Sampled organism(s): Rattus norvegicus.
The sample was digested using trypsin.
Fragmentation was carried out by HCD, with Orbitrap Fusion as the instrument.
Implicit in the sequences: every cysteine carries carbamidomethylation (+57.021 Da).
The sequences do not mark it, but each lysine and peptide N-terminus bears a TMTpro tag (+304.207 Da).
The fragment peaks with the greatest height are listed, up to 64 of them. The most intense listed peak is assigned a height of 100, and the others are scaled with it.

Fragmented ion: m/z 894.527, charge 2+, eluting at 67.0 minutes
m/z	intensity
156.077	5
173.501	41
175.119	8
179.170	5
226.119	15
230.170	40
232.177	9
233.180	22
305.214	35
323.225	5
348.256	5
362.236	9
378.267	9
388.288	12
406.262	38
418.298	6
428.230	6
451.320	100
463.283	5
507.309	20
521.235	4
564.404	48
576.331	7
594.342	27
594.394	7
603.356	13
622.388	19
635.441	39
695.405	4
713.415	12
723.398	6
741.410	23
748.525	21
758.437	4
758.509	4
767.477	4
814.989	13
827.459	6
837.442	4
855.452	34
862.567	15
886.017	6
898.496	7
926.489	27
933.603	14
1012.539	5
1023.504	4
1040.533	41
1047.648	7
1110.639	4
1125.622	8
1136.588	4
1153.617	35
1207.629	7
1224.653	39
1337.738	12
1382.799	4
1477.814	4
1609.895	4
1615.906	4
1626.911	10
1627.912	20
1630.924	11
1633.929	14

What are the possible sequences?
1) TTSFNANLALK (prob. 99%)

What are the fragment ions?
- 451.320: y1
- 564.404: y2
- 635.441: y3
- 748.525: y4
- 862.567: y5
- 933.603: y6
- 1047.648: y7
- 1382.799: y10
- 406.262: b1
- 507.309: b2
- 594.342: b3
- 741.410: b4
- 855.452: b5
- 926.489: b6
- 1040.533: b7
- 1153.617: b8
- 1224.653: b9
- 1337.738: b10
- 576.331: b3-H2O
- 723.398: b4-H2O
- 837.442: b5-H2O
- 1023.504: b7-NH3
- 1136.588: b8-NH3
- 1207.629: b9-NH3
- 378.267: a1
- 713.415: a4
- 827.459: a5
- 898.496: a6
- 1012.539: a7
- 1125.622: a8
- 886.017: parent-NH3(2+)
- 305.214: intact tag